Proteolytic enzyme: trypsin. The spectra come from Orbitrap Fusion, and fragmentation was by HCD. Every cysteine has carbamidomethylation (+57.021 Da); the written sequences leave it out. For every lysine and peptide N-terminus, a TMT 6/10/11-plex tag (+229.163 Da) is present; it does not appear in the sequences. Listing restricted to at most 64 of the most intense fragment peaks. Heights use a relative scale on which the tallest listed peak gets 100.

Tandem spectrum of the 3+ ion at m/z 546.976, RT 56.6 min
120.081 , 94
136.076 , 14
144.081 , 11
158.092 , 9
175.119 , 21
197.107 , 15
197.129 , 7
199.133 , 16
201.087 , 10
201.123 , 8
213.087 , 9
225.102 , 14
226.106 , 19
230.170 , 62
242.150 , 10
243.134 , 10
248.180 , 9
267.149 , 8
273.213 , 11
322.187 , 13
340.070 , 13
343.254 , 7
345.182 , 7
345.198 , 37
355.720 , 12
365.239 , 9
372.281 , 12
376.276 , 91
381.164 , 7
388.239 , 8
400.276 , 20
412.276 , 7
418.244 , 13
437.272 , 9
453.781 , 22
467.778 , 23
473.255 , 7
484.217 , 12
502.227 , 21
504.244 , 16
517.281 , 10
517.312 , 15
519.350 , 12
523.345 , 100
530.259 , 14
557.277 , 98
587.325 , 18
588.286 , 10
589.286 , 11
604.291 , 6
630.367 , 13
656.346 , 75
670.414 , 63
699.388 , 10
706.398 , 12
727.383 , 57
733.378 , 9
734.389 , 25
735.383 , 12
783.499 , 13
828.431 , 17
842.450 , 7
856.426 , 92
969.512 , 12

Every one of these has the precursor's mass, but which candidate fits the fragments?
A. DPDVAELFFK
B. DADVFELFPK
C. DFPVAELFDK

A. Matched fragment ions of the b and y series: 10 for A, 2 for B and 2 for C.

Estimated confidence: 0.99
Fragment assignments:
523.35 y2
557.28 b3
120.08 Imm-F
856.43 b6
376.28 y1
656.35 b4
670.41 y3
230.17 intact tag
727.38 b5
345.20 b1
828.43 a6
783.50 y4
969.51 b7
201.09 int(AE)
699.39 a5
243.13 int(EL)
213.09 int(PD)